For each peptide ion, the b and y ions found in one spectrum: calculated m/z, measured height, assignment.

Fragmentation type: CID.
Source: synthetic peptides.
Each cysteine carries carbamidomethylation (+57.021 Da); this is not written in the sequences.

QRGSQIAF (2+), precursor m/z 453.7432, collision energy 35
166.086|38 [y1]
215.114|1 [b4^2]
237.123|20 [y2]
285.167|4 [b2]
335.685|12 [b6^2]
350.207|3 [y3]
371.204|100 [b7^2]
429.220|2 [b4]
557.279|6 [b5]
622.320|2 [y6]
670.363|28 [b6]
741.400|39 [b7]
778.421|2 [y7]

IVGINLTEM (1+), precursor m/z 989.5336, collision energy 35
380.149|6 [y3]
383.265|3 [b4]
493.233|4 [y4]
497.308|41 [b5]
607.276|28 [y5]
610.392|81 [b6]
711.440|54 [b7]
720.360|6 [y6]
777.381|35 [y7]
840.483|100 [b8]
876.450|8 [y8]

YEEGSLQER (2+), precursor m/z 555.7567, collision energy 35
175.119|1 [y1]
293.113|43 [b2]
304.162|7 [y2]
409.704|3 [y7^2]
422.156|15 [b3]
432.220|13 [y3]
474.225|1 [y8^2]
479.177|4 [b4]
545.304|10 [y4]
632.336|8 [y5]
679.293|3 [b6]
689.358|40 [y6]
807.352|3 [b7]
818.400|100 [y7]
936.395|2 [b8]
947.443|4 [y8]

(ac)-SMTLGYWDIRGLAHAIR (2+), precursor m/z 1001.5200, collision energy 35
359.240|2 [y3]
362.138|3 [b3]
447.275|2 [y8^2]
475.222|3 [b4]
496.299|5 [y4]
503.817|100 [y9^2]
532.244|10 [b5]
561.331|3 [y10^2]
567.336|6 [y5]
654.370|2 [y11^2]
680.420|3 [y6]
695.307|3 [b6]
718.356|1 [b12^2]
735.902|2 [y12^2]
737.442|27 [y7]
764.413|5 [y13^2]
820.955|5 [y14^2]
822.404|6 [b14^2]
857.922|10 [b15^2]
871.478|3 [y15^2]
881.386|3 [b7]
893.543|2 [y8]
914.464|2 [b16^2]
936.999|4 [y16^2]
1006.627|4 [y9]
1121.654|2 [y10]
1265.598|9 [b10]
1307.733|1 [y11]
1322.620|2 [b11]
1435.704|5 [b12]
1506.741|12 [b13]
1643.800|2 [b14]
1714.837|3 [b15]
1827.921|9 [b16]

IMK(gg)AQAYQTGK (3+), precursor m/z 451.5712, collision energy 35
147.113|1 [y1]
204.134|3 [y2]
217.124|26 [y4^2]
244.138|1 [b3^2]
245.132|19 [b2]
279.657|7 [b4^2]
298.656|17 [y5^2]
305.182|11 [y3]
334.174|14 [y6^2]
343.686|31 [b5^2]
379.205|25 [b6^2]
398.203|10 [y7^2]
433.241|45 [y4]
460.737|6 [b7^2]
487.270|6 [b3]
524.766|5 [b8^2]
554.791|100 [y9^2]
558.307|9 [b4]
575.290|11 [b9^2]
596.304|51 [y5]
603.800|2 [b10^2]
620.311|80 [y10^2]
667.341|57 [y6]
686.365|7 [b5]
757.403|7 [b6]
795.400|2 [y7]

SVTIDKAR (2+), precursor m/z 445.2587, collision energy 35
175.119|9 [y1]
187.108|19 [b2]
246.156|4 [y2]
288.155|12 [b3]
301.685|4 [y5^2]
322.684|1 [b6^2]
352.208|100 [y6^2]
374.251|21 [y3]
401.239|10 [b4]
489.278|38 [y4]
516.266|4 [b5]
602.362|25 [y5]
703.410|52 [y6]
715.398|5 [b7]

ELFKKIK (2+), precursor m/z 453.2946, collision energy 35
388.292|67 [y3]
388.773|67 [y6^2]
646.392|33 [b5]
663.455|67 [y5]
759.476|100 [b6]

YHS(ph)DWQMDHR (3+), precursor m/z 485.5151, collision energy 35
156.593|3 [y2^2]
175.119|4 [y1]
214.106|1 [y3^2]
279.626|2 [y4^2]
301.130|9 [b2]
312.178|17 [y2]
343.656|2 [y5^2]
385.121|10 [b5^2]
427.205|18 [y3]
436.695|100 [y6^2]
449.150|7 [b6^2]
468.128|10 [b3]
494.209|1 [y7^2]
514.670|1 [b7^2]
558.245|19 [y4]
572.184|2 [b8^2]
577.708|5 [y8^2]
583.155|12 [b4]
640.713|2 [b9^2]
646.237|2 [y9^2]
686.304|3 [y5]
769.234|4 [b5]
872.383|1 [y6]
897.293|5 [b6]

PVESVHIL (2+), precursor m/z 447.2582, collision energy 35
132.102|1 [y1]
197.128|24 [b2]
245.186|13 [y2]
325.169|83 [b6^2]
326.171|8 [b3]
382.245|100 [y3]
413.203|3 [b4]
481.313|3 [y4]
512.271|4 [b5]
568.345|13 [y5]
649.330|47 [b6]
697.388|70 [y6]
762.414|6 [b7]
796.456|10 [y7]

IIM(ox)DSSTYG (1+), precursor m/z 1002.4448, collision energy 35
374.211|1 [b3]
489.238|3 [b4]
576.270|10 [b5]
629.241|2 [y6]
663.302|5 [b6]
764.349|14 [b7]
776.277|7 [y7]
927.413|100 [b8]

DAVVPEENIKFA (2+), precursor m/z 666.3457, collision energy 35
237.123|7 [y2]
286.140|42 [b3]
365.218|11 [y3]
385.208|35 [b4]
474.245|9 [y8^2]
523.779|22 [y9^2]
548.288|4 [b10^2]
573.314|5 [y10^2]
611.304|1 [b6]
621.822|18 [b11^2]
721.388|3 [y6]
854.389|1 [b8]
947.483|100 [y8]
967.473|12 [b9]
1046.552|16 [y9]
1095.568|18 [b10]